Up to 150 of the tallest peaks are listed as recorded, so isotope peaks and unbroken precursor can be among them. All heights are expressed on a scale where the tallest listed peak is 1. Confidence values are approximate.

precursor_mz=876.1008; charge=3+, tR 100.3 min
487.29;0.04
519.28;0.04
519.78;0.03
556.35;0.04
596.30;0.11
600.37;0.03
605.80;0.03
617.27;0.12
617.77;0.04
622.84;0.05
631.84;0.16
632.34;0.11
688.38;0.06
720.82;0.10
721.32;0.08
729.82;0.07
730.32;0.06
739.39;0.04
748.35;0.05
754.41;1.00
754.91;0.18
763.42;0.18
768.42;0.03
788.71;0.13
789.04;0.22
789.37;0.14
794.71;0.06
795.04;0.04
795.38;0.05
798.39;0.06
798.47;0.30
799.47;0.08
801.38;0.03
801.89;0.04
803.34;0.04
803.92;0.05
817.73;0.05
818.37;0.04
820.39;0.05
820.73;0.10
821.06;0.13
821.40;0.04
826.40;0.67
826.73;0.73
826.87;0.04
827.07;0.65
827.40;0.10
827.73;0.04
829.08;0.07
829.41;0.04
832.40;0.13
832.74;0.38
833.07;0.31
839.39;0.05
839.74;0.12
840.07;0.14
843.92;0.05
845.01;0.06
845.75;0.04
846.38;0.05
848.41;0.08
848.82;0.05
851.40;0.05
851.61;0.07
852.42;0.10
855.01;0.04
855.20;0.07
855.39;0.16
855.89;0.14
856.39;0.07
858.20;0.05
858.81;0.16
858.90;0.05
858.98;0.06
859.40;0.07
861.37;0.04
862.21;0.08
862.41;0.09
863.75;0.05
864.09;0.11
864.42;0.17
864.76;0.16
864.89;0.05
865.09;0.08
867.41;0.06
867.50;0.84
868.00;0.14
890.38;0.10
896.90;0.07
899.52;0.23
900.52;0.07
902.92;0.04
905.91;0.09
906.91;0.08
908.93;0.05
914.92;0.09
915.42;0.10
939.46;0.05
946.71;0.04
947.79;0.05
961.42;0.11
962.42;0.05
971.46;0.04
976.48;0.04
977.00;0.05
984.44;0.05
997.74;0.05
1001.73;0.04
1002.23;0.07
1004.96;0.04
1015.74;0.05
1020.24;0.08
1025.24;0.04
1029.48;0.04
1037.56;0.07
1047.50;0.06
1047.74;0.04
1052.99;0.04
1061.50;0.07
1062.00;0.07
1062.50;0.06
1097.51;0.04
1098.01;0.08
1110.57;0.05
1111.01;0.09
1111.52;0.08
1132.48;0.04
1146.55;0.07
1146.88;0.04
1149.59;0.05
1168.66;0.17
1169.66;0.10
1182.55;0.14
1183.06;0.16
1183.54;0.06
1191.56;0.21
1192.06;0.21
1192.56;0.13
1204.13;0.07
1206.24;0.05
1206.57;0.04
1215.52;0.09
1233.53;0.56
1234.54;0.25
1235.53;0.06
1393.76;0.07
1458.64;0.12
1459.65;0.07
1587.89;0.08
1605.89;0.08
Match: FGAMGGGGPSAAGGGTPQPTATPTLNQLL (prob. 0.90)
Calculated monoisotopic mass: 2625.2857 Da
Share of listed intensity explained: 15%
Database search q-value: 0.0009
Source protein: AT-rich interactive domain-containing protein 1A (Arid1a, A2BH40)
Protein positions: 272-300
Organism: Mus musculus
Measured neutral mass: 2625.281 Da
Peptide ends: one end was not made by the enzyme
Peaks accounted for:
487.29  y4
600.37  y5
798.47  y7
799.47  y7 isotope
890.38  b11
899.52  y8
900.52  y8 isotope
961.42  b12
962.42  b12 isotope
1132.48  b15
1168.66  y11
1169.66  y11 isotope
1215.52  b16-18
1233.53  b16
1234.54  b16 isotope
1235.53  b16 2nd isotope
1393.76  y13
1458.64  b18
1459.65  b18 isotope

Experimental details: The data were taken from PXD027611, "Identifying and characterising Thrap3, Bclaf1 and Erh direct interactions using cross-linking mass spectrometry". The sample originates from Mus musculus. Nuclear extract anti-ARID1A IP on Protein G Dynabeads, on-bead DSSO cross-linking, Tris quench, LysC/trypsin digestion, high-pH reversed-phase fractionation (8 fractions), nanoLC C18 Orbitrap Lumos, CID-MS2/MS3 targeted on DSSO mass difference. Experimental condition: strain: mouse embryonic stem cells; material: nuclear extract; treatment: DSSO cross-linking; extract: anti-ARID1A immunoprecipitation, high-pH reversed-phase fractionated. Protease used: trypsin. The instrument was Orbitrap Fusion Lumos, and the fragmentation method was CID.